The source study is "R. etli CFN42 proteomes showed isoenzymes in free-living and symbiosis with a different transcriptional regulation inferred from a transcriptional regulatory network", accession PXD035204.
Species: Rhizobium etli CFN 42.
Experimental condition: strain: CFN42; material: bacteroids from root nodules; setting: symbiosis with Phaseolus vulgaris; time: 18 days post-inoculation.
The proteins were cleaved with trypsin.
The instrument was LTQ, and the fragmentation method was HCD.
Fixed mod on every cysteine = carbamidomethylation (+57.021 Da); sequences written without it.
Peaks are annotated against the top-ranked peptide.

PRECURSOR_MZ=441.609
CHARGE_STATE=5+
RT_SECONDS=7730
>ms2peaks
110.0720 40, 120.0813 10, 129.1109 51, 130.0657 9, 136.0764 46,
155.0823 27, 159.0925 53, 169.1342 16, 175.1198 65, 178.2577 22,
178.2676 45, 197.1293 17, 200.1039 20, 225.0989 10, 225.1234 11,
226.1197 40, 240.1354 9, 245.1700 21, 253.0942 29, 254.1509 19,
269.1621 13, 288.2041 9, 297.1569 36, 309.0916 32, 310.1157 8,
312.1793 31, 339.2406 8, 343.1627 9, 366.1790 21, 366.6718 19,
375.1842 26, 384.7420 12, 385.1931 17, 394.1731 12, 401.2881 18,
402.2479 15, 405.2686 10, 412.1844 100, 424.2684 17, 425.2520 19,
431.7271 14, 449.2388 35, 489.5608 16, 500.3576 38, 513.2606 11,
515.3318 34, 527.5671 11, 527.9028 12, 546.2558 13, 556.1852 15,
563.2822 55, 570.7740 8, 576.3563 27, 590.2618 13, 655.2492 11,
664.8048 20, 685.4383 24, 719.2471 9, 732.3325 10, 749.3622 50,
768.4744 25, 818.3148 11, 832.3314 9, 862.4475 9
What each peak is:
* 175.1198 = y1
* 312.1793 = y2
* 449.2388 = y3
* 225.1234 = y3(2+)
* 563.2822 = y4
* 749.3622 = y5
* 375.1842 = y5(2+)
* 862.4475 = y6
* 431.7271 = y6(2+)
* 513.2606 = y7(2+)
* 570.7740 = y8(2+)
* 664.8048 = y10(2+)
* 527.5671 = y12(3+)
* 155.0823 = b2
* 226.1197 = b3
* 297.1569 = b4
* 412.1844 = b5
* 590.2618 = b12(2+)
* 546.2558 = y4-NH3
* 732.3325 = y5-NH3
* 366.6718 = y5-NH3(2+)
* 394.1731 = b5-H2O
* 269.1621 = a4
* 200.1039 = int(GAA)
* 225.0989 = int(DH-CO)
* 253.0942 = int(DH)
* 310.1157 = int(DHG)
* 110.0720 = imm(H)
* 136.0764 = imm(Y)
* 159.0925 = imm(W)
* 527.9028 = y12(3+) iso1
Putative peptide: PGAADLVDHGMDYLWNHHR, near certain, 99%
Chemical formula: C97H138N30O28S | Protein's organism: Rhizobium etli | Neutral mass: 2203.009 Da